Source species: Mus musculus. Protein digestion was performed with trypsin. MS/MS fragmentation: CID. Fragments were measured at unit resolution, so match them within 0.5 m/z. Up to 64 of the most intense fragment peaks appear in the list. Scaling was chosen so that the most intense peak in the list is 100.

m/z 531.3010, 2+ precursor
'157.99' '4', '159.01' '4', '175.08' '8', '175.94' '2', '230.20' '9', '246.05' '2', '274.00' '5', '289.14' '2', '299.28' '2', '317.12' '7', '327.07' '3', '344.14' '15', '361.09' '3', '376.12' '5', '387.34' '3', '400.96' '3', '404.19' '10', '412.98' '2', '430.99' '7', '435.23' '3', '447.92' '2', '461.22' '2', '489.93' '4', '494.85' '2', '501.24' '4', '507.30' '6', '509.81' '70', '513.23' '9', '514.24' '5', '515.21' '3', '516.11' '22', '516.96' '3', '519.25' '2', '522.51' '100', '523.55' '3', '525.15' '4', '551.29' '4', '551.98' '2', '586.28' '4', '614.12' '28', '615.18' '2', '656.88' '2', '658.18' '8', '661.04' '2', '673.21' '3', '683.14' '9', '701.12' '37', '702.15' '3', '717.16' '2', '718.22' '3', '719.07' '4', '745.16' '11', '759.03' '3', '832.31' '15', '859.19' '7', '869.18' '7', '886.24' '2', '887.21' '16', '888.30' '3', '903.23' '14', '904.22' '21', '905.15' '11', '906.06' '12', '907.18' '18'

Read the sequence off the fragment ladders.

The precursor is at m/z 531.3010, its charge is 2+, and its neutral mass is 1060.587 Da.

Series: y; read from: C-terminus; start: water plus a proton (19.018):
y1 175.08: +156.06 = R
y2 361.09: +186.01 = W
y(n) 658.18: +297.09 = possibly C(+57.02) + H
y(n) 745.16: +86.98 = S
The gap from the last y ion to the whole peptide (MH+) is 316.43, which corresponds to S with the terminal +229.16

b series read N-terminus first; origin at a proton (1.007):
b1 317.12: +316.11 = S with the terminal +229.16
b2 404.19: +87.07 = S
b3 501.24: +97.05 = P
b4 614.12: +112.88 = L/I
b5 701.12: +87.00 = S
b6 887.21: +186.09 = W
MH+ less water exceeds the last b ion by 156.37, corresponding to R

Sequence matched: (+229.16)-SSPLSWR (theoretical mass 1060.587 Da). Caveat: nothing in these steps tells L from I.

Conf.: almost certain, 98%
Labelled peaks: 157.99: y1-NH3; 159.01: imm W; 175.08: y1; 289.14: a1; 317.12: b1; 361.09: y2; 376.12: a2; 404.19: b2; 430.99: y3-NH3; 501.24: b3; 522.51: prec-H2O(2+); 614.12: b4; 615.18: b4 isotope; 658.18: y5; 673.21: a5; 683.14: b5-H2O; 701.12: b5; 702.15: b5 isotope; 745.16: y6; 869.18: b6-H2O; 887.21: b6; 888.30: b6 isotope